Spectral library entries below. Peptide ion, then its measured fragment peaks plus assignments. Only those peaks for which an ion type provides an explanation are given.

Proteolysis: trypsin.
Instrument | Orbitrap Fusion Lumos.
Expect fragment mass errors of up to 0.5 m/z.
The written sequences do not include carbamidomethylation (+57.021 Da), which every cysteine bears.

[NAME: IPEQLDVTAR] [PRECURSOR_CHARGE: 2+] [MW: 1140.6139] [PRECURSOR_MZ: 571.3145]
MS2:
(514.7, 1000) <y9++>
(679.3, 872) <b6-NH3+>
(802.4, 746) <y7+>
(674.4, 442) <y6+>
(561.2, 419) <y5+>
(446.2, 350) <y4+>
(931.4, 300) <y8+>
(347.1, 284) <y3+>
(505.9, 201) <y9-H2O++>
(785.4, 129) <y7-NH3+>
(440.2, 114) <a4+>
(183.2, 109) <a2+>
(211.2, 108) <b2+>
(175.1, 88) <y1+>
(913.4, 67) <y8-H2O+>
Estimated confidence: almost certain

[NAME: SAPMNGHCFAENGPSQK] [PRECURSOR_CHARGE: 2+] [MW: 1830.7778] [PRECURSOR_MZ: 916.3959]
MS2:
(516.3, 1000) <y5+>
(256.1, 851) <b3+>
(147.1, 756) <y1+>
(630.3, 712) <y6+>
(830.5, 584) <y8+>
(131.1, 409) <a2+>
(759.2, 311) <y7+>
(110.2, 231) <imm. H>
(362.2, 207) <y3+>
Estimated confidence: almost certain

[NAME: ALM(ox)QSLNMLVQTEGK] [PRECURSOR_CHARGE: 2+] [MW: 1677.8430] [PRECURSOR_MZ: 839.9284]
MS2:
(434.2, 1000) <y4+>
(332.2, 940) <b3+>
(185.2, 905) <b2+>
(204.2, 817) <y2+>
(562.3, 809) <y5+>
(661.4, 804) <y6+>
(129.1, 622) <y1-H2O+>
(157.1, 519) <a2+>
(333.2, 433) <y3+>
(662.3, 415) <y6+ isotope>
(774.4, 332) <y7+ or b7+>
(905.4, 306) <y8+ or b8+>
(147.1, 300) <y1+>
(314.2, 239) <b3-H2O+>
(443.3, 227) <b4-NH3+>
(642.3, 187) <b6-H2O+>
(756.4, 163) <b7-H2O+>
Estimated confidence: almost certain

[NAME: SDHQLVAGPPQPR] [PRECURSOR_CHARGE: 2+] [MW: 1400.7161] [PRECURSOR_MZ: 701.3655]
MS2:
(722.4, 1000) <y7+>
(821.4, 892) <y8+>
(468.2, 835) <b4+>
(340.2, 592) <b3+>
(651.4, 548) <y6+>
(581.1, 436) <b5+>
(934.5, 385) <y9+>
(110.0, 302) <imm. H>
(594.2, 265) <y5+>
(322.2, 198) <b3-H2O+>
(680.2, 170) <b6+>
(563.3, 119) <b5-H2O+>
(450.1, 115) <b4-H2O+>
(751.5, 88) <b7+>
(185.1, 56) <b2-H2O+>
(158.2, 45) <y1-NH3+>
Estimated confidence: almost certain